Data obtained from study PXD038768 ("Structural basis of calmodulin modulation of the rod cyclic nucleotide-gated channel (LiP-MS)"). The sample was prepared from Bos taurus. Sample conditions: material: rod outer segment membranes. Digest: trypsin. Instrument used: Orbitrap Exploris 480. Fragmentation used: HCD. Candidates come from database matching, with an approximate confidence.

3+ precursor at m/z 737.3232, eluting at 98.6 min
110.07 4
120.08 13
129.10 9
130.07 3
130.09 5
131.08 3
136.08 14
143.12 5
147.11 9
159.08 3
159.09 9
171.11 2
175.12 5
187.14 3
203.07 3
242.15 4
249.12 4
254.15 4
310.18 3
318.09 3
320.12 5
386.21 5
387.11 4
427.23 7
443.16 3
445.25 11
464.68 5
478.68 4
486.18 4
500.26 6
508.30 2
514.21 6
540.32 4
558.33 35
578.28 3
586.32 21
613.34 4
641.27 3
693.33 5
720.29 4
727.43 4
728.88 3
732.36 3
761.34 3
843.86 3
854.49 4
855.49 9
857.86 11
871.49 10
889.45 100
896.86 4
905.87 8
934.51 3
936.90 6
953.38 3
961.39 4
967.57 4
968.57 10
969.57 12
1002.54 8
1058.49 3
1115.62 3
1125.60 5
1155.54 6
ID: GTLQC[+57.0215]EASAVPSAEFQWYK with a calcium ion in place of two protons (+37.947 Da); the site is not settled
Certainty: possible
Peak assignments:
  120.08 F immonium
  129.10 y1-H2O
  130.09 y1-NH3
  131.08 a2
  136.08 Y immonium
  147.11 y1
  159.08 b2
  159.09 W immonium
  254.15 b3-H2O
  310.18 y2
  578.28 y9++
  896.86 y15-H2O++
  905.87 y15++
  961.39 y16-NH3++
  1058.49 y8
  1155.54 y9